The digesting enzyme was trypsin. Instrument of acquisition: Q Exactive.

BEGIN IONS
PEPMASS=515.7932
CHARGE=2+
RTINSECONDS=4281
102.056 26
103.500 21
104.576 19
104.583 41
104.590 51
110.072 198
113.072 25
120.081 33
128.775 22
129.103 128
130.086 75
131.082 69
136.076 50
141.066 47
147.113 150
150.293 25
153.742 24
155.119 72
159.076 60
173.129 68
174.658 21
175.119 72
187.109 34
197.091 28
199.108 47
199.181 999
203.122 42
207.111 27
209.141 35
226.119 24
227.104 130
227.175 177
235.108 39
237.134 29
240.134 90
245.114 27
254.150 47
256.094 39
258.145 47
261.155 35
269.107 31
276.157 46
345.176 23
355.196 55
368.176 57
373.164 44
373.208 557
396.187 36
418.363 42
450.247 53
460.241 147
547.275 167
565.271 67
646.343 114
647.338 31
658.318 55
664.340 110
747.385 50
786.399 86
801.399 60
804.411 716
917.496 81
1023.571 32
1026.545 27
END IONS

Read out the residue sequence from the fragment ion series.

Precursor m/z 515.7932 at 2+ works out to 1029.572 Da neutral mass.

The y series goes from the C-terminus, and its starting value is water plus a proton (19.018):
y1 147.113: +128.095 = K
y2 276.157: +129.044 = E
y3 373.208: +97.051 = P
y4 460.241: +87.033 = S
y5 547.275: +87.034 = S
y6 646.343: +99.068 = V
y7 747.385: +101.042 = T
y8 804.411: +57.026 = G
y9 917.496: +113.085 = L/I
Last y ion to MH+: 113.08 = L/I

matched_peptide = LIGTVSSPEK; calculated_mass = 1029.571 Da. The mass differences alone cannot distinguish L from I.

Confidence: high, 99%
Ion assignments: 102.056 (imm E), 129.103 (y1-18), 130.086 (y1-17), 131.082 (int. GT-28), 141.066 (int. GT-18), 147.113 (y1), 159.076 (int. GT), 187.109 (int. VS), 199.108 (int. PE-28), 199.181 (a2), 227.104 (int. PE), 227.175 (b2), 258.145 (y2-18), 276.157 (y2), 345.176 (int. GTVS), 355.196 (y3-18), 373.208 (y3), 450.247 (y9-18^2), 460.241 (y4), 547.275 (y5), 646.343 (y6), 747.385 (y7), 786.399 (y8-18), 804.411 (y8), 917.496 (y9)